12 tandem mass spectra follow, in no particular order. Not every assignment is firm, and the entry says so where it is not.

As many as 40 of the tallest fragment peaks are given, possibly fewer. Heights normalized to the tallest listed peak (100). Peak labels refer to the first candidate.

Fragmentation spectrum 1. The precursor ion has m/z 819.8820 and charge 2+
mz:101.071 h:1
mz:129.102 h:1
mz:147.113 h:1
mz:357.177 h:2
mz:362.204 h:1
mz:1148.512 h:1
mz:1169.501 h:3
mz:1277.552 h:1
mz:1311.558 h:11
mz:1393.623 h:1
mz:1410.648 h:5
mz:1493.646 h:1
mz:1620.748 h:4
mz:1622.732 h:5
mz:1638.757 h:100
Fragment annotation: 101.07 immonium Q; 129.10 y1-H2O; 147.11 y1; 357.18 b3; 362.20 y3; 1148.51 b11; 1169.50 y11; 1277.55 b12; 1393.62 y13-NH3; 1410.65 y13; 1638.76 parent
Candidate: VEQLGAEGNVEESQK and a sodium ion in place of a proton (+21.982 Da), position not fixed by the fragments [0.40] / none of these [0.60]
Precursor neutral mass: 1637.749 Da

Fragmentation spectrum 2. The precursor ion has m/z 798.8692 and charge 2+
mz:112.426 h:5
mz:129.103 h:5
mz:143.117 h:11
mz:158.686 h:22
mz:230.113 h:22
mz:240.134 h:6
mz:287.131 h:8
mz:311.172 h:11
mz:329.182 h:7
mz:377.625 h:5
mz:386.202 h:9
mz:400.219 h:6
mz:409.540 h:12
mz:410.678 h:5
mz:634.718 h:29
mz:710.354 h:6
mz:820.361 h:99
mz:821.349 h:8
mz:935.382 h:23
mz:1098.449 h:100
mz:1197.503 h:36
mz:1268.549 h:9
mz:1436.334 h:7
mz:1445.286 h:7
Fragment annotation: 143.12 a2; 230.11 int SAA; 240.13 b3-H2O; 311.17 b4-H2O; 329.18 b4; 400.22 b5; 820.36 y6; 935.38 y7; 1098.45 y8; 1197.50 y9; 1268.55 y10
Candidate: GISAAVYDPQSW[Dioxidation]DR [0.35] / none of these [0.65]
Precursor neutral mass: 1595.724 Da

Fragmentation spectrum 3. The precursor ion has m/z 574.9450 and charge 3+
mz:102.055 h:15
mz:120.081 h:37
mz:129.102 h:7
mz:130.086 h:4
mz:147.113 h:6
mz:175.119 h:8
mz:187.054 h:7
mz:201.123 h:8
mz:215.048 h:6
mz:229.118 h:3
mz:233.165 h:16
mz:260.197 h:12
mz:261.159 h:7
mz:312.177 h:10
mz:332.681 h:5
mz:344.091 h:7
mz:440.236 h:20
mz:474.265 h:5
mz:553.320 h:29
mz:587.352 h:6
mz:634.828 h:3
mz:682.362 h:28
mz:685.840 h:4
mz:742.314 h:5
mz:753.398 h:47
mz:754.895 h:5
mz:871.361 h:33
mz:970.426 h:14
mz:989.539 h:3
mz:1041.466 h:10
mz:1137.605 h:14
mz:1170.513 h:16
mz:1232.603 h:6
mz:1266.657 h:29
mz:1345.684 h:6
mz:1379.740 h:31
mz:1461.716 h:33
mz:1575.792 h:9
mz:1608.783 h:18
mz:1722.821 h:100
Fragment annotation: 102.06 immonium E; 175.12 y1; 187.05 a2; 201.12 int EV-CO; 215.05 b2; 229.12 int EV; 312.18 y2; 332.68 y5-H2O^2; 344.09 b3; 440.24 y3; 553.32 y4; 682.36 y5; 742.31 b6; 753.40 y6; 754.90 y12^2; 871.36 b7; 970.43 b8; 1041.47 b9; 1137.61 y9; 1170.51 b10; 1266.66 y10; 1379.74 y11; 1722.82 parent
Candidate: C[Pyro-carbamidomethyl]AELEREVAELQHR [0.75] / none of these [0.25]
Precursor neutral mass: 1721.813 Da

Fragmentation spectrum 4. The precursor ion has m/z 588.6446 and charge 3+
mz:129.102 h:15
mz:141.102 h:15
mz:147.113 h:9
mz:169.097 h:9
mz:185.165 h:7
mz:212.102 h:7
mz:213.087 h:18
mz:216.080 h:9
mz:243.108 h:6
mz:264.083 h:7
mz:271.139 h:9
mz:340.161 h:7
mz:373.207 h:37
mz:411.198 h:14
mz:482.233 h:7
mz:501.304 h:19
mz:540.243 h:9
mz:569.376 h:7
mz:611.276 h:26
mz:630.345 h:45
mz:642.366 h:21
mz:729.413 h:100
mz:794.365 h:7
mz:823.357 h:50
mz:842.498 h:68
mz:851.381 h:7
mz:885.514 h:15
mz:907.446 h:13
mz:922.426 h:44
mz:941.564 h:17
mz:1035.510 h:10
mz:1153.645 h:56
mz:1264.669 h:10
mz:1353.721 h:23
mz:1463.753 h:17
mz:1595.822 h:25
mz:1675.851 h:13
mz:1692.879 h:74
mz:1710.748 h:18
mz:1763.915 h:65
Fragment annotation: 129.10 y1-H2O; 141.10 a2; 147.11 y1; 169.10 b2; 212.10 int PN; 213.09 int PD; 243.11 int NQ; 340.16 int PNQ; 373.21 y3; 411.20 b4; 482.23 b5; 501.30 y4; 540.24 int PNQAE; 611.28 b6; 630.35 y5; 729.41 y6; 823.36 b8; 842.50 y7; 922.43 b9; 941.56 y8; 1035.51 b10; 1153.65 y10; 1264.67 y11-H2O; 1353.72 y12; 1595.82 y14; 1675.85 y15-NH3; 1692.88 y15; 1763.92 parent
Candidate: APNQAEPDVLVEKPEK [0.99]
Matched intensity: 85%
Bond coverage: 12 of 15
Protein match: PDZ domain-containing protein 8 (PDZD8, Q8NEN9)
Residues: 606-621
Organism: Homo sapiens
Precursor neutral mass: 1762.912 Da
Peptide ends: one end was not made by the enzyme

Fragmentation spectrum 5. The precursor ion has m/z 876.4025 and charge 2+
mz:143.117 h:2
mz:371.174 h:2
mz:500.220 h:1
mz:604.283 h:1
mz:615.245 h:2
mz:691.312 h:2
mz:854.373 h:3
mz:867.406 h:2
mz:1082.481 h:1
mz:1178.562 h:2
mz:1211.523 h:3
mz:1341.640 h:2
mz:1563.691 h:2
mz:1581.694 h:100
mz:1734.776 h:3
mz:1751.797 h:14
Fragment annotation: 867.41 parent-H2O^2; 1178.56 y10; 1341.64 y11
Candidate: GDHTYAEC[Carbamidomethyl]C[Carbamidomethyl]LTVVAR [0.60] / none of these [0.40]
Precursor neutral mass: 1750.790 Da

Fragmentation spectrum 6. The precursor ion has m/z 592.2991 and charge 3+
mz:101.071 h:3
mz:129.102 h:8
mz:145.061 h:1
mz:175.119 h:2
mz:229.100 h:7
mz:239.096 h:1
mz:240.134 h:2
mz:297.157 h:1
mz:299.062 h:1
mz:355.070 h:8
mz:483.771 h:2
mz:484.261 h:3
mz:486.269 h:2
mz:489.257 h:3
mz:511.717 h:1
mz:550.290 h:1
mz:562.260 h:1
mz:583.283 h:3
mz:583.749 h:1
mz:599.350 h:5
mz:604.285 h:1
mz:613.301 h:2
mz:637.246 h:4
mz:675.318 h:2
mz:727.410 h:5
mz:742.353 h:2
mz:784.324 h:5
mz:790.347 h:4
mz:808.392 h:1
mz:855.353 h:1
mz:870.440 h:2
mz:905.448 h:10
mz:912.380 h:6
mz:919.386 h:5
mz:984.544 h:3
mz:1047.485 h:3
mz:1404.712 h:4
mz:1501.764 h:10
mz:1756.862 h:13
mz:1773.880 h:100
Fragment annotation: 101.07 immonium Q; 175.12 y1; 483.77 b8-H2O^2; 484.26 b8-NH3^2; 486.27 b4; 489.26 y3; 550.29 b9^2; 599.35 b5; 604.29 y4; 675.32 y5; 727.41 b6; 790.35 y6; 919.39 y7; 984.54 b8; 1047.49 y8; 1773.88 parent
Candidate: RIESLQKEDADWQR via the M+1 peak [0.99]
Matched intensity: 60%
Bond coverage: 9 of 13
Protein match: Junction-mediating and -regulatory protein (JMY, Q8N9B5)
Residues: 414-427
Organism: Homo sapiens
Precursor neutral mass: 1773.875 Da (M+1 peak)

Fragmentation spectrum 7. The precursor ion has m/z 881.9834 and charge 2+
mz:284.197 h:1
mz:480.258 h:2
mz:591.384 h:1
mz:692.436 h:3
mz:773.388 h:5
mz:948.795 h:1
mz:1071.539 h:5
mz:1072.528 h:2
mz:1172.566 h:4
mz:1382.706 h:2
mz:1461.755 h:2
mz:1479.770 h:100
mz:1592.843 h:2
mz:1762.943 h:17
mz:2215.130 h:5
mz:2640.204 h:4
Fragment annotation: 284.20 b3; 591.38 b6; 692.44 b7; 1071.54 y9; 1172.57 y10; 1382.71 y12; 1461.76 y13-H2O; 1479.77 y13; 1592.84 y14
Candidate: LGLPPLTPEQQ[Deamidated]EALQK [0.30] / LGLPPLTPEQ[Deamidated]QEALQK [0.30] / LGLPPLTPEQQEALQ[Deamidated]K [0.30] / none of these [0.10]
Positional isomers that this scan does not fully resolve.
Protein match: Poly(U)-binding-splicing factor PUF60 (PUF60, Q9UHX1)
Residues: 54-69
Organism: Homo sapiens
Precursor neutral mass: 1761.952 Da

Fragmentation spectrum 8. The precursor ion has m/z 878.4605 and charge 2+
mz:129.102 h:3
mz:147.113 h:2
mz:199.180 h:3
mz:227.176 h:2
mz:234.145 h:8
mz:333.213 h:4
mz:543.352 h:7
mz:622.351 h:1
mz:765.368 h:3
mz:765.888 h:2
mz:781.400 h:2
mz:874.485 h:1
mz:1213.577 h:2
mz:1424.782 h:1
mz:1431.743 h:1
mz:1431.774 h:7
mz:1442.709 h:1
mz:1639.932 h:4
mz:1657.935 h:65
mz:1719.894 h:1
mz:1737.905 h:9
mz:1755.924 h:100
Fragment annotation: 129.10 y1-H2O; 147.11 y1; 199.18 a2; 227.18 b2; 234.15 y2; 333.21 y3; 543.35 y5; 622.35 y12-H3PO4^2; 765.37 y14^2; 874.49 y8; 1213.58 b11; 1424.78 b14-H3PO4; 1431.77 y14-H3PO4; 1442.71 y13; 1755.92 parent
Candidate: IISTTAS[Phospho]KTETPIVSK [0.45] / IISTT[Phospho]ASKTETPIVSK [0.40] / none of these [0.15]
Positional isomers that this scan does not fully resolve.
Protein match: Vesicle-associated membrane protein-associated protein B/C (VAPB, O95292)
Residues: 140-155
Organism: Homo sapiens
Precursor neutral mass: 1754.906 Da

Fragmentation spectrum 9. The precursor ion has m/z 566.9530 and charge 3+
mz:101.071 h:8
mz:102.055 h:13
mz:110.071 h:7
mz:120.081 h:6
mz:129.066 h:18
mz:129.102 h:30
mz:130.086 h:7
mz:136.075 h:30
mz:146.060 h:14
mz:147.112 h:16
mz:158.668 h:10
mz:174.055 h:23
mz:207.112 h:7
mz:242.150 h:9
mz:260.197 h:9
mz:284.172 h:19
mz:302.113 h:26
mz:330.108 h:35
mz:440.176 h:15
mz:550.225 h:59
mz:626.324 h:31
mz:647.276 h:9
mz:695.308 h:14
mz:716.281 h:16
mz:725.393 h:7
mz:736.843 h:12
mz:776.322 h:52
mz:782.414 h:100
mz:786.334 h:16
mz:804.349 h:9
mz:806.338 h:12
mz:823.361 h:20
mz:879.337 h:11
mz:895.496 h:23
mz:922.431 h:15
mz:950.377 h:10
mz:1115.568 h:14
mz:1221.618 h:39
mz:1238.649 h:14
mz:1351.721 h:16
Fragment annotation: 101.07 immonium Q; 102.06 a1; 110.07 immonium H; 129.10 y1-H2O; 130.09 y1-NH3; 147.11 y1; 207.11 y3^2; 242.15 int IQ; 284.17 y2; 330.11 b2-H2O; 626.32 y5; 725.39 y6; 782.41 y7; 786.33 b6-H2O; 804.35 b6; 895.50 y8; 1221.62 y11-NH3; 1238.65 y11; 1351.72 y12
Candidate: EW[Dioxidation]IQNTLGVNVEHK [0.90]
Matched intensity: 51%
Bond coverage: 9 of 13
Protein match: Alkyldihydroxyacetonephosphate synthase, peroxisomal (AGPS, O00116)
Residues: 130-143
Organism: Homo sapiens
Precursor neutral mass: 1697.837 Da

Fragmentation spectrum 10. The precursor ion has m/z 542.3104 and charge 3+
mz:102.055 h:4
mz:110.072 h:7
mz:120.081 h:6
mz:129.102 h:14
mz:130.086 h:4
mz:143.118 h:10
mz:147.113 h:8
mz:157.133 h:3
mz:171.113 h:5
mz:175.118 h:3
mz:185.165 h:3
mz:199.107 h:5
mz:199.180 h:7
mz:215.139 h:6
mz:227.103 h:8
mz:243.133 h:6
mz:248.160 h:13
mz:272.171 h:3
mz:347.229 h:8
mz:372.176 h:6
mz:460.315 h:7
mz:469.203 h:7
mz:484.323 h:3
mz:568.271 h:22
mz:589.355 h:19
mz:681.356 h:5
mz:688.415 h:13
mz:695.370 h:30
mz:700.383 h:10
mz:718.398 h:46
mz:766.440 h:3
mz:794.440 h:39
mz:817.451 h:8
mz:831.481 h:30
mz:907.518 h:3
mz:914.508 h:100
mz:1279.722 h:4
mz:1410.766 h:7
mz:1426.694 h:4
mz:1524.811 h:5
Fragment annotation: 102.06 immonium E; 129.10 y1-H2O; 130.09 y1-NH3; 147.11 y1; 199.18 a2; 215.14 int LE-CO; 243.13 int LE; 248.16 y2; 347.23 y3; 372.18 int LEE; 460.32 y4; 589.36 y5; 695.37 b7; 700.38 y6-H2O; 718.40 y6; 766.44 a8; 794.44 b8; 831.48 y7; 907.52 b9
Candidate: LIKGD[Dehydrated]GEVLEEIVTK [0.60] / LIKGDGE[Dehydrated]VLEEIVTK [0.25] / none of these [0.15]
Positional isomers that this scan does not fully resolve.
Protein match: ADP-ribosylation factor-like protein 6-interacting protein 4 (ARL6IP4, Q66PJ3)
Residues: 197-211
Organism: Homo sapiens
Precursor neutral mass: 1623.909 Da

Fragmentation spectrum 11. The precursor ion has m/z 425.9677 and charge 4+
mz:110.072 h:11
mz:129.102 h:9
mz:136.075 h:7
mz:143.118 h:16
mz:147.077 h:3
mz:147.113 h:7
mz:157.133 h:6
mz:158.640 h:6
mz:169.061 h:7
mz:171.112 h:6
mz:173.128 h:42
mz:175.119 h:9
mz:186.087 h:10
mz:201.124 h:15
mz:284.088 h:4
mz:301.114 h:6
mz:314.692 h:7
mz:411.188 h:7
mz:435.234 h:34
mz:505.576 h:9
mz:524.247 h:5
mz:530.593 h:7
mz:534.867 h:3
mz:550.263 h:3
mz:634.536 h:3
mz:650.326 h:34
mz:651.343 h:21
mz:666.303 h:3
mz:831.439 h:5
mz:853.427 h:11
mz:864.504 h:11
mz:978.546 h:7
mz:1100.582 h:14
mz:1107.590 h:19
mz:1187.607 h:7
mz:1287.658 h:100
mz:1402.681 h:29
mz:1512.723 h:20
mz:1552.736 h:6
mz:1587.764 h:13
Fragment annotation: 110.07 immonium H; 136.08 immonium Y; 143.12 a2; 171.11 b2; 175.12 y1; 186.09 int GQ; 301.11 int GQD; 435.23 y3; 550.26 y4; 1287.66 y10; 1402.68 y11; 1512.72 y12-H2O; 1587.76 y13
Candidate: LGQDPYR[Methyl]LGHDPYR [0.80] / none of these [0.20]
Precursor neutral mass: 1699.842 Da

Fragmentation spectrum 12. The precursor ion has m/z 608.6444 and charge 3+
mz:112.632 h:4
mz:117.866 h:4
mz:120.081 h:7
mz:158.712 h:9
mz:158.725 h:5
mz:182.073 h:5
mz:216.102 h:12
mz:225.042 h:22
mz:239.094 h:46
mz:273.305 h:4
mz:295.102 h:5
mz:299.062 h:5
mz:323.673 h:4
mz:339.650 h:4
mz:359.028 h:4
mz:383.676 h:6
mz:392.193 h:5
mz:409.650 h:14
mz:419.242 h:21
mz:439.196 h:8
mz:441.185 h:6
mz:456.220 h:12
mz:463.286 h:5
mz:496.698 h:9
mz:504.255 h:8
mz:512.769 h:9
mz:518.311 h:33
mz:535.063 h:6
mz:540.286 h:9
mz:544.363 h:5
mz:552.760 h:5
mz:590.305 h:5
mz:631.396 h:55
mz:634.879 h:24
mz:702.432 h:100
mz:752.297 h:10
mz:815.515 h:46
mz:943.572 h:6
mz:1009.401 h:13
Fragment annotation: 392.19 b8-H3PO4^2; 419.24 y3; 456.22 b9-H3PO4^2; 496.70 b9-NH3^2; 518.31 y4; 540.29 b6-H3PO4; 631.40 y5; 702.43 y6; 815.52 y7; 943.57 y8; 1009.40 b9
Candidate: GSRGS[Phospho]LNEQIALVLMR [0.55] / GS[Phospho]RGSLNEQIALVLMR [0.40]
Positional isomers that this scan does not fully resolve.
Protein match: Acyl-CoA-binding domain-containing protein 5 (ACBD5, Q5T8D3)
Residues: 440-455
Organism: Homo sapiens
Precursor neutral mass: 1822.911 Da

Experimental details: The sample was prepared from Homo sapiens. Protein digestion was performed with trypsin. Instrument | Q Exactive Plus. Processing: isotope clusters collapsed and converted to charge 1; other peaks left as measured.